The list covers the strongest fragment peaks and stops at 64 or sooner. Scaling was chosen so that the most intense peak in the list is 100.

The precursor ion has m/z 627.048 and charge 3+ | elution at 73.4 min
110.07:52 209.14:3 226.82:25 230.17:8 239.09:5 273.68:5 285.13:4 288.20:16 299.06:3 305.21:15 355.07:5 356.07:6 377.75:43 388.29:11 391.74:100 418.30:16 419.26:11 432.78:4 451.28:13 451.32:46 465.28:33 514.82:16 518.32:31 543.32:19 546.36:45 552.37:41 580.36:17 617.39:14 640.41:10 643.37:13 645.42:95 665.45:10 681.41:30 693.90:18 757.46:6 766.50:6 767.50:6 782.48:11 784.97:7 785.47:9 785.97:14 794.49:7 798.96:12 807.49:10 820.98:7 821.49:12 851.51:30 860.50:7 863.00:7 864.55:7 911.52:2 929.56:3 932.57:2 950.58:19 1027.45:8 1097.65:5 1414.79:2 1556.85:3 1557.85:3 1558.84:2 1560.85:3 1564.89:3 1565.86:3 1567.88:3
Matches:
1. (tmtpro)-IQVHFVGLTEK(tmtpro) | 0.99
Modifications: a TMTpro tag on the N-terminus and a TMTpro tag on K11 | Formula: C75[13C]14H145N17[15N]4O22 | Cleavages seen: 10 of 10 | Protein match: Two-component system sensor histidine kinase/response regulator, hybrid ('one-component system') (afsQ, Q6MHL4) | Measured neutral mass: 1878.122 Da
Peak identities: immonium H (110.07), int(HF) (285.13), tag ion (305.21), b4^2 (391.74), b1 (418.30), y1 (451.32), b5^2 (465.28), b6^2 (514.82), b7^2 (543.32), b2 (546.36), y2 (580.36), b3 (645.42), y3 (681.41), b4 (782.48), y4 (794.49), y5 (851.51), b5 (929.56), y6-H2O (932.57), y6 (950.58), y7 (1097.65)

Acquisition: Source species: Bdellovibrio bacteriovorus HD100. Cleaved with trypsin. The mass spectrometer was Orbitrap Fusion Lumos.